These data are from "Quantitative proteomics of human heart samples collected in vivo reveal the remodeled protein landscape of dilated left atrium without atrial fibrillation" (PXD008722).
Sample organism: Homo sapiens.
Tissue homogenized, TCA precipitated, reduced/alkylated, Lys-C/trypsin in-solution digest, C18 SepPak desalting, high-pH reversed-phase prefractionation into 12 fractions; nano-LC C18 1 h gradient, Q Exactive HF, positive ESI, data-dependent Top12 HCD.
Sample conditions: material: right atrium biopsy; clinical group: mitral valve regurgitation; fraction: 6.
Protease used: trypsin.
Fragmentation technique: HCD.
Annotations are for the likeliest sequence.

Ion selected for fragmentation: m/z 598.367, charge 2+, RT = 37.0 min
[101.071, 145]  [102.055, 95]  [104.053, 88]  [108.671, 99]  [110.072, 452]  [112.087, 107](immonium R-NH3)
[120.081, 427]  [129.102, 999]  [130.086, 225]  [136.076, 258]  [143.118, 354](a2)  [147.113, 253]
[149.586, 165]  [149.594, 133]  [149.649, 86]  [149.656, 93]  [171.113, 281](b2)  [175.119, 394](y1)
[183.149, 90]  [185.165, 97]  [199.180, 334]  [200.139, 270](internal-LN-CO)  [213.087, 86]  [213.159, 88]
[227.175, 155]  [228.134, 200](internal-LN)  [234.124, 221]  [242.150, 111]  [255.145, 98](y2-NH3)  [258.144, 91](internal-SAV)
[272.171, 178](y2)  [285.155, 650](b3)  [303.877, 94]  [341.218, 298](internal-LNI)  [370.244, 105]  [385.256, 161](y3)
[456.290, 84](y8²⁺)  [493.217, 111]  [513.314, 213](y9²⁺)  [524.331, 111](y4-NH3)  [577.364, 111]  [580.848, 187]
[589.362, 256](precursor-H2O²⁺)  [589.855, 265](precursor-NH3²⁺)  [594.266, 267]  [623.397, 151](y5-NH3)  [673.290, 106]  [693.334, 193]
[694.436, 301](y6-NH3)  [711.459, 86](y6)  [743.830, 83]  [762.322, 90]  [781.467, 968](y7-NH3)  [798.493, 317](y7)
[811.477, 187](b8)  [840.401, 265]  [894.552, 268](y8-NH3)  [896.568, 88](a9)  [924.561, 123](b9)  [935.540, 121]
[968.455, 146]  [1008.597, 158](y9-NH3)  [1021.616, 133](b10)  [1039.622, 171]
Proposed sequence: GLNISAVRLPR 99%
Modifications: none
Molecular formula: C52H94N18O14
Share of listed intensity explained: 50%
From protein: Eukaryotic translation initiation factor 4B (EIF4B, P23588)
Protein's organism: Homo sapiens